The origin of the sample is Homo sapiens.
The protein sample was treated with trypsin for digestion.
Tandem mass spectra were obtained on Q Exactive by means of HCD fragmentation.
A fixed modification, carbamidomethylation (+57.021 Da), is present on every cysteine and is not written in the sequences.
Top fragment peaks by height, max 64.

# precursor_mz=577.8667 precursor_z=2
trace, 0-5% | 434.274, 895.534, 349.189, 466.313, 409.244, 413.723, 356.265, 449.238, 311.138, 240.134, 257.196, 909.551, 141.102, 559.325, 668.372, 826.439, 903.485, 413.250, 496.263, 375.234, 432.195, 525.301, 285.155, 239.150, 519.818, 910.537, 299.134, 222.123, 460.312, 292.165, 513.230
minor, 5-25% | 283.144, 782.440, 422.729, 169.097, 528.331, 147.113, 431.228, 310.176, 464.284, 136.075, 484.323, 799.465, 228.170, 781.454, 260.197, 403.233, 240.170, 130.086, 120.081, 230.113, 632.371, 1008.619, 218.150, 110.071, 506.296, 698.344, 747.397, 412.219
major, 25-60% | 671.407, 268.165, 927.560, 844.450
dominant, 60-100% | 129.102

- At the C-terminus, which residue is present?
  K (lysine).

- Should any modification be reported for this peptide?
  None to report.

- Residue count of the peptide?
  It contains 10 residues.

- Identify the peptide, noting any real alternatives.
  VKKQPNSILK, probability 99%

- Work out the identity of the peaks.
  147.113 = y1 | 260.197 = y2 | 460.312 = y4 | 671.407 = y6 | 799.465 = y7 | 927.560 = y8 | 464.284 = y8++ | 528.331 = y9++ | 228.170 = b2 | 356.265 = b3 | 484.323 = b4 | 895.534 = b8 | 1008.619 = b9 | 129.102 = y1-H2O | 130.086 = y1-NH3 | 781.454 = y7-H2O | 909.551 = y8-H2O | 910.537 = y8-NH3 | 519.818 = y9-NH3++ | 466.313 = b4-H2O | 299.134 = internal-PNS | 412.219 = internal-PNSI | 525.301 = internal-PNSIL